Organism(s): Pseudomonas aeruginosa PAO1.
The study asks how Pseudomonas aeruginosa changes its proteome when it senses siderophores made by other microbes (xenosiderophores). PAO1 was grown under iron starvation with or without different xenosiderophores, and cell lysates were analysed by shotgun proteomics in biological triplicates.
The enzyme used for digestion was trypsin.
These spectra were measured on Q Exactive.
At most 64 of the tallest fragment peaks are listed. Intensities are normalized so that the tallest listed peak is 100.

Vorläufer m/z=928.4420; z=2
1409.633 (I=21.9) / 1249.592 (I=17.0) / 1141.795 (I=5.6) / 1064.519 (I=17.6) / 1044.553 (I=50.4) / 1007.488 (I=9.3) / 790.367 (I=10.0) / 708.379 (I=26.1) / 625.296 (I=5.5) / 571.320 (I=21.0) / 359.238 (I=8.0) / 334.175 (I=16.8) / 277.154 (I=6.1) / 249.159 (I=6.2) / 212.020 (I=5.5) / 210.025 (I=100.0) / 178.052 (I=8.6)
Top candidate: YIGIC[Carbamidomethyl]GQGPSDHPDLAR
Probability: 0.99
Modified residues: carbamidomethylation on C5; Chemical formula: C79H122N24O26S; Mass error: +0.6 ppm; Intensity explained: 49%; Bond coverage: 9 of 16; Order not shown by the fragments: Y1-I2, G6-Q7, P9-D11, P13-D14, L15-R17
Assigned peaks: y6 = 708.38; y13 = 1409.63; y5 = 571.32; y10 = 1064.52; y12 = 1249.59; b3 = 334.18; y15++ = 790.37; y9 = 1007.49; y3 = 359.24; a2 = 249.16; b2 = 277.15; y12++ = 625.30